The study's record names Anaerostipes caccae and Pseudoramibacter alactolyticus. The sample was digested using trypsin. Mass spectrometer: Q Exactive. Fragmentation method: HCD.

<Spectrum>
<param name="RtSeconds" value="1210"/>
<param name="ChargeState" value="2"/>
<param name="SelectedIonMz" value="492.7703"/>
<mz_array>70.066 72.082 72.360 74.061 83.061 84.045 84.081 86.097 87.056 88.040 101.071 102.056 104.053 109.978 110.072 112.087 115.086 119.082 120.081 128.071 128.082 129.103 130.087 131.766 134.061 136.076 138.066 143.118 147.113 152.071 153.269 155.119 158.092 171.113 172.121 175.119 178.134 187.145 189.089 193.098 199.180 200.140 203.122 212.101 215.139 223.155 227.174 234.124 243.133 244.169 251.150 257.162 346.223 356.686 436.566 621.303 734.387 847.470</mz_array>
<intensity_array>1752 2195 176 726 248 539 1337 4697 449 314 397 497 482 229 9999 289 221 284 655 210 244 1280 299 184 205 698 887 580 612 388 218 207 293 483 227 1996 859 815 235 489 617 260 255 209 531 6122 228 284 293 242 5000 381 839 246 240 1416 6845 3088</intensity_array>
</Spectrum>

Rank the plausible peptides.
HLIESMVR
Probability: 0.99
Competing matches: none found

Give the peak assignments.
{"175.12": "y_1", "621.30": "y_5", "734.39": "y_6", "847.47": "y_7", "251.15": "b_2", "158.09": "y_1-NH3", "257.16": "y_2-NH3", "346.22": "b_3-H2O", "223.16": "a_2", "199.18": "internal-LI-CO", "215.14": "internal-IE-CO", "227.17": "internal-LI", "243.13": "internal-IE", "72.08": "imm V", "84.05": "imm E-H2O", "86.10": "imm L/I", "102.06": "imm E", "104.05": "imm M", "110.07": "imm H", "112.09": "imm R-NH3"}

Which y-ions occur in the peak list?
y1, y5, y6 and y7.

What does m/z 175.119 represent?
You are looking at y_1 at m/z 175.119, which corresponds to the last residue (R), charge 1+.